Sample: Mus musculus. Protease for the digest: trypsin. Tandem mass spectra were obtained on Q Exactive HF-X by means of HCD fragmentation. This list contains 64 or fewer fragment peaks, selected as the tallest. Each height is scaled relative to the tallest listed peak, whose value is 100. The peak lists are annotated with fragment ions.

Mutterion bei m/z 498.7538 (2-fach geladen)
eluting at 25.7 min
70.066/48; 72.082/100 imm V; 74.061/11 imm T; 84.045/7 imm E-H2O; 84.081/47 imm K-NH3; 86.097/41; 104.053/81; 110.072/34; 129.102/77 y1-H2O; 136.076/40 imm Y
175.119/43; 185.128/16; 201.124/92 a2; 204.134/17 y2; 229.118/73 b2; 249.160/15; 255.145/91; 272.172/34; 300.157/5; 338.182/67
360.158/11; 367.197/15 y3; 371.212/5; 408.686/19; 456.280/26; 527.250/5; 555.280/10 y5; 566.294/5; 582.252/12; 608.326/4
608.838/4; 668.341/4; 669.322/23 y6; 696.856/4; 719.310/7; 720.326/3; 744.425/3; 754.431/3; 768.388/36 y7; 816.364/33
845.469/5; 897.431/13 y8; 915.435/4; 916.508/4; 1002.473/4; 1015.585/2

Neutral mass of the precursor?
The value is 995.493 Da, the product of (m/z − 1.00728) and 2.

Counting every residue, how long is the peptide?
It contains 9 residues.

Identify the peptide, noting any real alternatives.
{"VEVNSTYGK": 0.99}
Apparently also in the isolation window: MDDKSVPHEDYR (3+), giving y1 175.119, y2 338.182, y4 582.252, y5 719.310, y6 816.364, y7 915.435